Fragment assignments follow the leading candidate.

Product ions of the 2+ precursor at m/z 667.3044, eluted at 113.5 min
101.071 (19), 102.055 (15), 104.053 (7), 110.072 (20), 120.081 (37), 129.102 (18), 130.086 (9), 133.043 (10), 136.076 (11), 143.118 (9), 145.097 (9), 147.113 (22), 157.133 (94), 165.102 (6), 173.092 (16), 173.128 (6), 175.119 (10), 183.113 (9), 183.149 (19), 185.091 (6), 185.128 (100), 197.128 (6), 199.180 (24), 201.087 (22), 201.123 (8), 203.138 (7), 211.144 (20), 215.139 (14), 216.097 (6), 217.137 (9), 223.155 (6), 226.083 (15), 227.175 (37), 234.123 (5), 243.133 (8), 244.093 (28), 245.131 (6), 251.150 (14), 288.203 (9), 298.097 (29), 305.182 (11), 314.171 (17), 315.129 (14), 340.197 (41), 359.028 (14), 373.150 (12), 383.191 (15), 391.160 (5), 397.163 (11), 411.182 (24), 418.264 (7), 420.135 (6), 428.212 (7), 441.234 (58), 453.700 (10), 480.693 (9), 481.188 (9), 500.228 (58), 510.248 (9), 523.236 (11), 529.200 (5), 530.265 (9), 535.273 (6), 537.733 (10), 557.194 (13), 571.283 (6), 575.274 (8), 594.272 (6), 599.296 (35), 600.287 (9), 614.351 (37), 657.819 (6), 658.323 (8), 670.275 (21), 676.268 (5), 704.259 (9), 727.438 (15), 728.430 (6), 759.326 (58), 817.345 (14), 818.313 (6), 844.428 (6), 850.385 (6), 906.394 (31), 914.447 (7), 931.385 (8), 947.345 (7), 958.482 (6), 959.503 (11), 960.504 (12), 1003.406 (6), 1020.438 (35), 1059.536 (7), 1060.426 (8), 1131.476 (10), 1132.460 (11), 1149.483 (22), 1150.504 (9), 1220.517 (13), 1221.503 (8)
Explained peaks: y2 +LA 203.138, y3 +H 340.197, y4 +C(+57.02) 500.228, y5 +V 599.296, y6 +C(+57.02) 759.326, y7 +F 906.394, y7 2+ 453.700, y8 +N 1020.438, y9 +E 1149.483, y10 +A 1220.517, b2 +LA 185.128, b3 +E 314.171, b4 +N 428.212, b9 1131.476, y8-NH3 1003.406, y9-NH3 1132.460, b4-NH3 411.182, a2 157.133, internal-AE-CO 173.092, internal-AE 201.087, internal-EN-CO 216.097, internal-HL-CO 223.155, internal-EN-H2O 226.083, internal-EN 244.093, internal-HL 251.150, internal-C(+57.02)H 298.097, internal-AEN 315.129, internal-ENF-H2O 373.150, internal-ENF 391.160, internal-VC(+57.02)H 397.163, internal-C(+57.02)VC(+57.02) 420.135, internal-VC(+57.02)HL 510.248, internal-C(+57.02)VC(+57.02)H 557.194, immonium E 102.055, immonium H 110.072, immonium F 120.081, immonium C(cam) 133.043
First choice: LAENFC(+57.02)VC(+57.02)HLA
Match probability: 99%
Also possible: nothing close
Modifications: carbamidomethylation on C6 and carbamidomethylation on C8 | Protein: Adenylate kinase 2, mitochondrial (AK2, P54819) | Protein's organism: Homo sapiens | Stretches of unproven order: L10-A11

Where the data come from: The sample was prepared from Homo sapiens. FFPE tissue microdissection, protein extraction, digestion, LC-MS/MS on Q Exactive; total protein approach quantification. Conditions of this sample: material: colorectal tissue, microdissected cells (FFPE); clinical group: adenoma. The spectra were recorded with HCD fragmentation.